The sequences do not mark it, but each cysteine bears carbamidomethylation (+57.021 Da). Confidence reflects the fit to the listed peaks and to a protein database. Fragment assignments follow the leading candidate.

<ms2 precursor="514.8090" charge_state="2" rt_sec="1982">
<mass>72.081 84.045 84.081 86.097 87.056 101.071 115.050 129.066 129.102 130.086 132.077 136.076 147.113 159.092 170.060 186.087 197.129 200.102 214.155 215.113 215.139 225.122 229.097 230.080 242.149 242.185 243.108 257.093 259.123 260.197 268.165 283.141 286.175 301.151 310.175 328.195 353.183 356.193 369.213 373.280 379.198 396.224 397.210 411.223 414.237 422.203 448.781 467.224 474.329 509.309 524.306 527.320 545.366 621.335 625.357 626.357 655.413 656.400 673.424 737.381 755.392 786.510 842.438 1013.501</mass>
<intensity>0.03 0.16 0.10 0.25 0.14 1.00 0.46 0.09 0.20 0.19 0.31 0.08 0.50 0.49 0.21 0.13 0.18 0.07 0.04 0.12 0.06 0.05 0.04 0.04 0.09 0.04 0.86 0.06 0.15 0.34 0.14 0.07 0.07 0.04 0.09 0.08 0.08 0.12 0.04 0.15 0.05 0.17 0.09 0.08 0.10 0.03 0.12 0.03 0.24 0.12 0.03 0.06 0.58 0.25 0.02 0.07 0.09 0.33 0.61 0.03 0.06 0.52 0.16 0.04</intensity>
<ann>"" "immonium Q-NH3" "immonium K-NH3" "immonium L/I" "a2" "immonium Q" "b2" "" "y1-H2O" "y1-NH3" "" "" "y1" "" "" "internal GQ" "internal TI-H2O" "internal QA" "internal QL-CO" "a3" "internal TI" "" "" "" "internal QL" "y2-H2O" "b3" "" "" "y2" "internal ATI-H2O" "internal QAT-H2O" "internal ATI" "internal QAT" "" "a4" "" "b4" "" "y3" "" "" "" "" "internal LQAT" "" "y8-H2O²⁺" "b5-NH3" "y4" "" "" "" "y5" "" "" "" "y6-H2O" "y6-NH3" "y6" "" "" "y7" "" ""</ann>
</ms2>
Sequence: GGQLQATILK
Confidence: very high, 99%
Modified residues: none
Theoretical neutral mass: 1027.6026 Da
Bond coverage: 8 of 9
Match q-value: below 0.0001
Protein: alpha-glucosidase (SMACR_04391, A0A8S8ZR79)
Residues: 78-87
Order not shown by the fragments: none

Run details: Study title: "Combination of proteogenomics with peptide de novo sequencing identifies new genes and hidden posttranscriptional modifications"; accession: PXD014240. Sample species: Sordaria macrospora. Sample conditions: strain: R19027 (wild type); genotype: wild type; genome: PRJNA391581; material: mycelium; time: 7 days; medium: BMM liquid medium; method: trypsin digestion, pH 8. Digest: trypsin.